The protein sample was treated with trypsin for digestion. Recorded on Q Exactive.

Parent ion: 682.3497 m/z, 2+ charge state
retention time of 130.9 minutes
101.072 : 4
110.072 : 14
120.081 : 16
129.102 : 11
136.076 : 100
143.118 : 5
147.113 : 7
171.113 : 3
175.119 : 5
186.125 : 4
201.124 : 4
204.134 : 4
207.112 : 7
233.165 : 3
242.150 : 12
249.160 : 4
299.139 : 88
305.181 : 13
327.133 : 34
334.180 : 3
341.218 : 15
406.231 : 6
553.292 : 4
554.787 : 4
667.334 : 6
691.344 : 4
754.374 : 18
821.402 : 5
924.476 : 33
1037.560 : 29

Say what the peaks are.
| m/z | ion |
|---|---|
| 147.113 | y1 |
| 204.134 | y2 |
| 305.181 | y3 |
| 406.231 | y4 |
| 553.292 | y5 |
| 667.334 | y6 |
| 754.374 | y7 |
| 924.476 | y9 |
| 1037.560 | y10 |
| 327.133 | b2 |
| 129.102 | y1-H2O |
| 186.125 | y2-H2O |
| 299.139 | a2 |
| 143.118 | internal LG-CO |
| 171.113 | internal LG |
| 201.124 | internal LS |
| 120.081 | imm. F |
| 136.076 | imm. Y |

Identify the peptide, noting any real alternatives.
YYLGLSNFTTGK
Est. probability: 99%

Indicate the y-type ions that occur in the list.
y1, y2, y3, y4, y5, y6, y7, y9 and y10.

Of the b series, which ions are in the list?
b2.

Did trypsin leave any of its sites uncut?
No.

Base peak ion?
m/z 136.076 corresponds to imm. Y, i.e. the immonium ion of tyrosine.